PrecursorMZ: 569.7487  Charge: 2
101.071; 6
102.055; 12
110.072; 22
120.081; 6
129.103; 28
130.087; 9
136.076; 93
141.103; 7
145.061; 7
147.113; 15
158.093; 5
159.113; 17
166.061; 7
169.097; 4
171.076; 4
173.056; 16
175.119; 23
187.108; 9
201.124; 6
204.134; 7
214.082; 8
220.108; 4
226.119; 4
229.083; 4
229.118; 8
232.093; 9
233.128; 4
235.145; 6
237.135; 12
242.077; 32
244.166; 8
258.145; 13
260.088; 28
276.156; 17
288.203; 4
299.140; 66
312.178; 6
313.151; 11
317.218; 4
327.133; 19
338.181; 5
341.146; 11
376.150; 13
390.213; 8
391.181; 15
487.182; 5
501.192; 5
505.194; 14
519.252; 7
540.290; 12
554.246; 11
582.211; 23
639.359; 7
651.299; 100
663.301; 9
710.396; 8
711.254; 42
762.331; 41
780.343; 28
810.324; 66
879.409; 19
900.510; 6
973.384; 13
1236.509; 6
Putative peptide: DGSVEPYDEK
Confidence: 99%
Elemental formula: C48H71N11O21
Error: +0.2 ppm
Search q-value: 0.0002
Source protein: Ribonucleoside-diphosphate reductase large subunit (RNR1, O15909)
Location: 12-21
Precursor neutral mass: 1137.483 Da
Stretches of unproven order: D1-G2
Fragment ions: 651.299 (y5+); 136.076 (Y immonium); 762.331 (y6-H2O+); 242.077 (b3-H2O+); 129.103 (y1-H2O+); 780.343 (y6+); 260.088 (b3+); 879.409 (y7+); 276.156 (y2+); 159.113 (int. SV-CO); 173.056 (b2+); 391.181 (y3+); 147.113 (y1+); 505.194 (int. EPYD); 376.150 (int. PYD); 258.145 (y2-H2O+); 102.055 (E immonium); 554.246 (y4+); 341.146 (b4-H2O+); 130.087 (y1-NH3+); 187.108 (int. SV); 232.093 (a3+); 229.118 (int. VE); 145.061 (a2+); 201.124 (int. VE-CO); 169.097 (int. SV-H2O)

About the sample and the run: Organism(s): Trypanosoma brucei. Recorded for this sample: material: cells; time: bloodstream form. Peptides were generated by digestion with trypsin. The mass spectrometer used for acquisition was Q Exactive. Fragments with a clear isotope pattern were recalculated as singly charged ions.